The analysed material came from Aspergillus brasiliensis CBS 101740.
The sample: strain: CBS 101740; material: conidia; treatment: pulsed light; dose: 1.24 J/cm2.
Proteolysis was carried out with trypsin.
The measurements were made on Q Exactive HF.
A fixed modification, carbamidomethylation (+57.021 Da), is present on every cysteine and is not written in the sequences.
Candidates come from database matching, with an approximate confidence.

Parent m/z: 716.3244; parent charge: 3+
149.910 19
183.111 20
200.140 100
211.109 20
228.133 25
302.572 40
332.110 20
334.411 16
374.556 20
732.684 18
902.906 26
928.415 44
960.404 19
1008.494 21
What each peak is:
902.91	y14++
960.40	y15++ +D
228.13	b2 +NL
928.42	y15-CH4SO++
211.11	b2-NH3
200.14	a2
332.11	internal-DSE
Rank 1: NLDSEIDDDEFRKM[Oxidation]FEK
Assignment confidence: 60%
Alternatives: something unlisted - 40%